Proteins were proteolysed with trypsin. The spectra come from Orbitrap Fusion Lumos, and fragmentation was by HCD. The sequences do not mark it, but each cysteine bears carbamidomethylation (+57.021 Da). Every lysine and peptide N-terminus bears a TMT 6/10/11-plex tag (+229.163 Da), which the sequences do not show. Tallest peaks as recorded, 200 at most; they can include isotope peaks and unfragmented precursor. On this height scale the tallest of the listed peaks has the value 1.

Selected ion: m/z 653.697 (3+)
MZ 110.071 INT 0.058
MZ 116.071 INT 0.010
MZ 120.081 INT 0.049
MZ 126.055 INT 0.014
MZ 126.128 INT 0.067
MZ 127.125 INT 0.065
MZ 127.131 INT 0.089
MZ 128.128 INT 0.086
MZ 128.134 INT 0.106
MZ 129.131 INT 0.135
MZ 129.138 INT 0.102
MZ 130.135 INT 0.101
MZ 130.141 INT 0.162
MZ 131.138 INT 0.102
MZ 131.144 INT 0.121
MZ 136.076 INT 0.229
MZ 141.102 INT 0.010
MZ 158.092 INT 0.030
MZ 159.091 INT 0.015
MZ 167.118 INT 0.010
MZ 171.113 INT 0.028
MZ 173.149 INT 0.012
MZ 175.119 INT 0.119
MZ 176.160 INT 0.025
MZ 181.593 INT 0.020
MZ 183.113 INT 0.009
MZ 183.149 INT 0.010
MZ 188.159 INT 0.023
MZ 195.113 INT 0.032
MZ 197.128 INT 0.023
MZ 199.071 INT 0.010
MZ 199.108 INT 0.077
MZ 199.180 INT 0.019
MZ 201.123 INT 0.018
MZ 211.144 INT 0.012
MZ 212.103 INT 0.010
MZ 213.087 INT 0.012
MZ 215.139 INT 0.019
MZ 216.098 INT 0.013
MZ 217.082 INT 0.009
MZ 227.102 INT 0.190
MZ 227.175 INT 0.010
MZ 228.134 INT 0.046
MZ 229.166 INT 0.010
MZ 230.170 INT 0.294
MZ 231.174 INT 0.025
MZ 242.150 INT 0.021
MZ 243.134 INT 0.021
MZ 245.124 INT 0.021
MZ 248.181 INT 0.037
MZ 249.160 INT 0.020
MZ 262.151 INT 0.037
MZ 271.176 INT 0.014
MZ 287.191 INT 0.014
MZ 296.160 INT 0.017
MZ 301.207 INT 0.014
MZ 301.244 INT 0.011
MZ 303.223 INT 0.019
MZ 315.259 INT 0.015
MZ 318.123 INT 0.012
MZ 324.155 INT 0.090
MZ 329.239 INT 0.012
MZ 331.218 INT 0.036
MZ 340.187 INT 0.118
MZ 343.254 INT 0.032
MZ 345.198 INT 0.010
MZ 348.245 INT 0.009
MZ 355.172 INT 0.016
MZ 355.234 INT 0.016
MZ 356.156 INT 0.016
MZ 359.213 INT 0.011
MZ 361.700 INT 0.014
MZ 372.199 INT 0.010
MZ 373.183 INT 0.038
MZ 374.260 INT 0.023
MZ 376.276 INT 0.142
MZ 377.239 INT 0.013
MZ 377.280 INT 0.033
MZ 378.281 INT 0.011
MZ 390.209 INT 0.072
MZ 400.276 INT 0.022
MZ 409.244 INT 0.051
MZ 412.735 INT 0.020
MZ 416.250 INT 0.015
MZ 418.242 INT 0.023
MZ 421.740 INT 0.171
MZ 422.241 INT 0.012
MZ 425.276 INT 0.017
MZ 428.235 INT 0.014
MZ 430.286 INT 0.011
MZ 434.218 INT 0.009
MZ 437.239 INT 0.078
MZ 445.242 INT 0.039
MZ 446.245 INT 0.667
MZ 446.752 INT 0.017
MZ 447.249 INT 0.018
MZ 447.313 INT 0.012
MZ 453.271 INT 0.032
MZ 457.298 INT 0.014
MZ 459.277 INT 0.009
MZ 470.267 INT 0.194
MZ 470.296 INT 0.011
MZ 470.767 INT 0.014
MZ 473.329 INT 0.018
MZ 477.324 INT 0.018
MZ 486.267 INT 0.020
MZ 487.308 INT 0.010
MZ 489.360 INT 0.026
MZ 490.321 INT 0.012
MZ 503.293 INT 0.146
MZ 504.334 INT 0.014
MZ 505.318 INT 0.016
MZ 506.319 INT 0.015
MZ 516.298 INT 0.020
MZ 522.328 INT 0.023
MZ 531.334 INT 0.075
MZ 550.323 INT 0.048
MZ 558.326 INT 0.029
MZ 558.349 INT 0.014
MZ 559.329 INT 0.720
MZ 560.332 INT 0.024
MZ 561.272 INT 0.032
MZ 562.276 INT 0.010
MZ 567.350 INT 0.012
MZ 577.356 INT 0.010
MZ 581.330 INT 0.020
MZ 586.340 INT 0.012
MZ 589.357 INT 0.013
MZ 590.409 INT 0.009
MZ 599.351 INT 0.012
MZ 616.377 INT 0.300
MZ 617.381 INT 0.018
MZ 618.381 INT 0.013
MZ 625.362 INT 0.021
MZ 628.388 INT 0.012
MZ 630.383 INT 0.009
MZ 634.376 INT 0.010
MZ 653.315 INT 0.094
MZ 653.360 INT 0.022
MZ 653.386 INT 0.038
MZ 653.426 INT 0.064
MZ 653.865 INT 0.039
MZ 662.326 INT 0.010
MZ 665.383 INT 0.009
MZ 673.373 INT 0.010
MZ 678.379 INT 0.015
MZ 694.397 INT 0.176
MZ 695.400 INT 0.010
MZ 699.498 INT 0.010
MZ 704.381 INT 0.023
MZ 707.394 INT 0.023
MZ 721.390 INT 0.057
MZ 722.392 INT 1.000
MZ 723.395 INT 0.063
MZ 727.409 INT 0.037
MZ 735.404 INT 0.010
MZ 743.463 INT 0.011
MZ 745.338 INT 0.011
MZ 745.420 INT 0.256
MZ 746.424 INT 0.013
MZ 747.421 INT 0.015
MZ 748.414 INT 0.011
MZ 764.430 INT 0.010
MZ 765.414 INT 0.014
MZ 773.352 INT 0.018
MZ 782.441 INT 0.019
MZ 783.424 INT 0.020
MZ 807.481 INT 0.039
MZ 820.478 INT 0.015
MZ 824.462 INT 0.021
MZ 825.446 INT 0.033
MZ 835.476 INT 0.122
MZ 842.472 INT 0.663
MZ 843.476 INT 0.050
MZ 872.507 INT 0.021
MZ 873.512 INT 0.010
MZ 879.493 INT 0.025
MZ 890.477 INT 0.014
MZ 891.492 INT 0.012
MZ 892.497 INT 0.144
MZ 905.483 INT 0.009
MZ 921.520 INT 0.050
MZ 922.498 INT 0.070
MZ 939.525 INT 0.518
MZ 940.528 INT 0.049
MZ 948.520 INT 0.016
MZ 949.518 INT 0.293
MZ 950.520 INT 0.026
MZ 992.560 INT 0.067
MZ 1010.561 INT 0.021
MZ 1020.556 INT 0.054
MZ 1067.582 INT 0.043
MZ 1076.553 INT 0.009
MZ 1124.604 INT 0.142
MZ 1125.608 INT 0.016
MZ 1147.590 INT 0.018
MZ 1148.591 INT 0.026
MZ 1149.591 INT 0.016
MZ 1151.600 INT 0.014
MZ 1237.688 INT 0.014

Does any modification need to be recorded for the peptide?
No reportable modification.

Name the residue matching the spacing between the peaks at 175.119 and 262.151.
The spacing of 87.032 matches serine (S), whose residue mass is 87.032.

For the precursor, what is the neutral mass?
In daltons, 1958.069, from (m/z − 1.00728) × 3.

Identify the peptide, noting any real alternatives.
TDIYIGGAPPEILQSR - very strong

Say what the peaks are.
126.128 reporter ion | 127.125 reporter ion | 127.131 reporter ion | 128.128 reporter ion | 128.134 reporter ion | 129.131 reporter ion | 129.138 reporter ion | 130.135 reporter ion | 130.141 reporter ion | 131.138 reporter ion | 131.144 reporter ion | 136.076 imm. Y | 158.092 y1-NH3+ | 167.118 internal PP-CO | 171.113 internal IG | 175.119 y1+ | 195.113 internal PP | 199.108 internal PE-CO | 199.180 internal IL-CO | 215.139 internal EI-CO | 216.098 internal QS | 227.102 internal PE | 227.175 internal IL | 228.134 internal IGG | 230.170 intact tag | 231.174 intact tag isotope | 242.150 internal LQ | 243.134 internal EI | 245.124 y2-NH3+ | 262.151 y2+ | 303.223 a1+ | 324.155 internal PPE | 331.218 b1+ | 340.187 internal PEI | 355.234 internal ILQ | 372.199 y3-H2O+ | 373.183 y3-NH3+ | 390.209 y3+ | 412.735 y7-H2O++ | 421.740 y7++ | 422.241 y7++ isotope | 428.235 b2-H2O+ | 437.239 internal PPEI | 446.245 b2+ | 447.249 b2+ isotope | 453.271 internal PEIL | 470.267 y8++ | 470.767 y8++ isotope | 486.267 y4-NH3+ | 503.293 y4+ | 531.334 a3+ | 550.323 internal PPEIL | 559.329 b3+ | 560.332 b3+ isotope | 581.330 internal PEILQ | 599.351 y5-NH3+ | 616.377 y5+ | 617.381 y5+ isotope | 618.381 y5+ 2nd isotope | 678.379 internal PPEILQ | 694.397 a4+ | 695.400 a4+ isotope | 704.381 b4-H2O+ | 722.392 b4+ | 723.395 b4+ isotope | 727.409 y6-H2O+ | 745.420 y6+ | 746.424 y6+ isotope | 748.414 y14-H2O++ | 807.481 a5+ | 824.462 y7-H2O+ | 825.446 y7-NH3+ | 835.476 b5+ | 842.472 y7+ | 843.476 y7+ isotope | 892.497 b6+ | 921.520 y8-H2O+ | 922.498 y8-NH3+ | 939.525 y8+ | 940.528 y8+ isotope | 949.518 b7+ | 950.520 b7+ isotope | 992.560 y9-H2O+ | 1010.561 y9+ | 1020.556 b8+ | 1067.582 y10+ | 1124.604 y11+ | 1125.608 y11+ isotope | 1237.688 y12+

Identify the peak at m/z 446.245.
The m/z 446.245 peak is b2+, meaning the first 2 residues (TD), charge 1+.